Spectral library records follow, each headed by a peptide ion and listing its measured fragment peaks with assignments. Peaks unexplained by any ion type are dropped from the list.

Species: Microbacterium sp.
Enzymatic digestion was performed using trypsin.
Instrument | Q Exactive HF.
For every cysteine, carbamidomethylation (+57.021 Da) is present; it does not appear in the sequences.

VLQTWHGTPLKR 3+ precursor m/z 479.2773
101.071 / 2279 (imm(Q))
110.072 / 5527 (imm(H))
159.091 / 990 (imm(W))
175.118 / 4023 (y1)
185.165 / 9999 (a2)
213.160 / 2109 (b2)
242.151 / 550 (int. LQ)
513.352 / 1839 (y4)
671.418 / 4753 (y6)
808.484 / 2531 (y7)
994.557 / 685 (y8)
ID confidence: firm

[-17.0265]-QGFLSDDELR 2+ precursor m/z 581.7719
86.097 / 9999 (imm(L/I))
120.081 / 4382 (imm(F))
169.061 / 190 (b2)
173.128 / 274 (int. LS-CO)
175.119 / 1450 (y1)
183.113 / 397 (int. LS-H2O)
201.123 / 466 (int. LS)
271.177 / 163 (y2-NH3)
288.134 / 519 (a3)
288.202 / 1423 (y2)
316.127 / 345 (b3)
399.233 / 182 (y3-H2O)
401.217 / 518 (a4)
417.245 / 898 (y3)
429.213 / 158 (b4)
447.136 / 134 (int. SDDE)
516.247 / 221 (b5)
532.273 / 1296 (y4)
647.299 / 2202 (y5)
716.322 / 371 (y6-H2O)
734.331 / 6249 (y6)
829.409 / 207 (y7-H2O)
847.413 / 626 (y7)
ID confidence: firm